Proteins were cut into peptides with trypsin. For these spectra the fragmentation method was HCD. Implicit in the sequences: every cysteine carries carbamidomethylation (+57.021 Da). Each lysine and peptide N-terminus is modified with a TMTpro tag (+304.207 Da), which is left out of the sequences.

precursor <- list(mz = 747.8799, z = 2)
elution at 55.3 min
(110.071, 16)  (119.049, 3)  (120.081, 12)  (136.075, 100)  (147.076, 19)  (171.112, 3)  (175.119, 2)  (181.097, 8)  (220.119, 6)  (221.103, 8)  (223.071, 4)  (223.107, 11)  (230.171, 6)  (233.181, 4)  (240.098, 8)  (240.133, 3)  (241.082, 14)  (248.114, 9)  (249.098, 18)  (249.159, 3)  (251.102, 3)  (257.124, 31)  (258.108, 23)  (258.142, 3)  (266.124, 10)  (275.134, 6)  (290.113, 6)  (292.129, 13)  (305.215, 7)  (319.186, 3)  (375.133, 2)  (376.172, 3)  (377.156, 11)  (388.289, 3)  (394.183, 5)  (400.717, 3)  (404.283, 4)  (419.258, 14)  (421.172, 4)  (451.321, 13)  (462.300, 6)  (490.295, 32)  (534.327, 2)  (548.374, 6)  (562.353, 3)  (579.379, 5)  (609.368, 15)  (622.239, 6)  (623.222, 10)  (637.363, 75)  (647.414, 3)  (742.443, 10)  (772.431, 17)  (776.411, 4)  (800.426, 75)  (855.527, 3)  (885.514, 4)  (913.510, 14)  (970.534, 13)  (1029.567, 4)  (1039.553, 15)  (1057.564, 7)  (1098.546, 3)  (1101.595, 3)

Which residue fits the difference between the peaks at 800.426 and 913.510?
The separation is 113.084, consistent with leucine or isoleucine (L/I) at residue mass 113.084.

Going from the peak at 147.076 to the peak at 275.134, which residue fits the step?
The gap equals 128.058 and corresponds to glutamine (Q), which has a residue mass of 128.059.

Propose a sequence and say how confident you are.
NAFYIGSYQQ
Probability correct: 0.99

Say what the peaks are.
{"y1": 147.076, "y2": 275.134, "b1": 419.258, "b2": 490.295, "b3": 637.363, "b4": 800.426, "b5": 913.510, "b6": 970.534, "b7": 1057.564, "y2-H2O": 257.124, "y2-NH3": 258.108, "y3-NH3": 421.172, "b7-H2O": 1039.553, "a2": 462.300, "a3": 609.368, "a4": 772.431, "a5": 885.514, "a7": 1029.567, "internal-IG": 171.112, "internal-SY-CO": 223.107, "internal-SY": 251.102, "internal-YQ": 292.129, "imm F": 120.081, "imm Y": 136.075, "cleaved tag": 305.215}

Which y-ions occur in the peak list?
y1 and y2.